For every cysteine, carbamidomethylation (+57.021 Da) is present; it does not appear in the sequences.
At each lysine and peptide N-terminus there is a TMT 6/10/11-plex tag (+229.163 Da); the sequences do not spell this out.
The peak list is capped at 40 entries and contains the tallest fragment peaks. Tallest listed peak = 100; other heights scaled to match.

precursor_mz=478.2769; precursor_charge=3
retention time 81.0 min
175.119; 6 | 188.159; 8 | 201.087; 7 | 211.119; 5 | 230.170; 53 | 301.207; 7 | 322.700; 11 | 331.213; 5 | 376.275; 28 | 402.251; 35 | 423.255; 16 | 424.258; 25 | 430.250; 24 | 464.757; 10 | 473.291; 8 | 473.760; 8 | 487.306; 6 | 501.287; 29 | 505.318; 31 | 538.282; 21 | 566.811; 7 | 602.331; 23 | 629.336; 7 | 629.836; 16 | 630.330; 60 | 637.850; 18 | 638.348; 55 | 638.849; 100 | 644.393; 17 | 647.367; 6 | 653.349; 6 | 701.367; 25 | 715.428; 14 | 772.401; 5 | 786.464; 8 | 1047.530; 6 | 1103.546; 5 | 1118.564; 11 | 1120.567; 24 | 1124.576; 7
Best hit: AEAEAAREK (near certain)
Calculated monoisotopic mass: 1431.8087 Da | Matched intensity: 54% | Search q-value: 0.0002 | Source protein: Plectin (PLEC, Q15149) | Location: 1660-1668 | Organism: Homo sapiens | Neutral mass: 1431.809 Da | Order not shown by the fragments: none
Peak annotations: b4 = 630.330, cleaved tag = 230.170, y5++ = 402.251, y2 = 505.318, b3 = 501.287, y1 = 376.275, b5 = 701.367, b2 = 430.250, a4 = 602.331, y3-NH3 = 644.393, y4-NH3 = 715.428, y3-NH3++ = 322.700, b7++ = 464.757, y5-NH3 = 786.464, a3 = 473.291, y8++ = 566.811, b1 = 301.207, int. EA = 201.087, y2-H2O = 487.306, b6 = 772.401, y3++ = 331.213

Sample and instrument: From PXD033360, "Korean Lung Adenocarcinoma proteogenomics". Taxon: Homo sapiens. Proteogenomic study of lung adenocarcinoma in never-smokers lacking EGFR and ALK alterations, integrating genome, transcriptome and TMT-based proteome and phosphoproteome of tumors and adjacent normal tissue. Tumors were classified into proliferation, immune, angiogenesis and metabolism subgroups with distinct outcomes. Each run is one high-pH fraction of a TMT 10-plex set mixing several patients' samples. Conditions of this sample: material: lung tissue; clinical group: never-smoker lung adenocarcinoma without EGFR or ALK alteration; extract: tryptic peptides, high-pH reversed-phase fraction, global proteome; fraction: 17. For digestion, trypsin was used. How were the spectra acquired? On Q Exactive, using HCD.